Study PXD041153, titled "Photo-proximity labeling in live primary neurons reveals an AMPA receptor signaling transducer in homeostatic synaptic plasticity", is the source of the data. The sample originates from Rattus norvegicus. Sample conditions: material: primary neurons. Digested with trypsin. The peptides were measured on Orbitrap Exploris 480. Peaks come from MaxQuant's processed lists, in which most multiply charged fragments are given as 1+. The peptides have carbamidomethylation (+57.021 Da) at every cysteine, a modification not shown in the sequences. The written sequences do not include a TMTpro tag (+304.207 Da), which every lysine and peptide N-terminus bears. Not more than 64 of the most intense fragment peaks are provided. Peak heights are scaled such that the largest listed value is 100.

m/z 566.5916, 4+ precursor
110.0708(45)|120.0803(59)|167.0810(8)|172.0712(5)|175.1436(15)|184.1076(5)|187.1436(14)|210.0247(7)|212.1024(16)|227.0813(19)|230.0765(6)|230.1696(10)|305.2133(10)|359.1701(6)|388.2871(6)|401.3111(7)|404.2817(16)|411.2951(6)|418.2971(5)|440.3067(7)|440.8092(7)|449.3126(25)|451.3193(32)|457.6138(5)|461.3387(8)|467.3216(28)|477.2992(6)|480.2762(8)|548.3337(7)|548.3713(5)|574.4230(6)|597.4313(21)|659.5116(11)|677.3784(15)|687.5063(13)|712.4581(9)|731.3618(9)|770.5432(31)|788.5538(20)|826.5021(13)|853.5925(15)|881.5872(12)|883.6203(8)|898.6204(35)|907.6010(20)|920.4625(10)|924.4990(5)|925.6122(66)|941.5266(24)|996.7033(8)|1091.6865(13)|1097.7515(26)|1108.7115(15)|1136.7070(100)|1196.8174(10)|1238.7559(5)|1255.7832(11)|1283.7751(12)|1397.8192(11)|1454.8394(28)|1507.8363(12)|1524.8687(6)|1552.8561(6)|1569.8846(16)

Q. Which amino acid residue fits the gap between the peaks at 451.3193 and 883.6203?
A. The residue mass of lysine (K) with a TMTpro tag is 432.3021, which matches the gap of 432.3010.

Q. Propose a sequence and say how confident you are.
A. TAAENEFVTLKK
How sure: 0.99
Close rivals: nothing close

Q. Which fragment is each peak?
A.
F immonium 120.0803
tag ion 305.2133
y1 451.3193
b2 477.2992
b3 548.3337
b4 677.3784
y2 883.6203
b6 920.4625
y3 996.7033
y4 1097.7515
y5 1196.8174

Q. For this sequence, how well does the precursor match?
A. The deviation from the calculated m/z of 566.5924 is -1.4 ppm.

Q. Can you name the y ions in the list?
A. y1, y2, y3, y4 and y5.

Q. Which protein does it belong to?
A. Keratin, type II cytoskeletal 6A (Krt6a, Q4FZU2), residues 250 to 261 (not unique: other genes encoding it, 5).

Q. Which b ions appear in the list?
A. b2, b3, b4 and b6.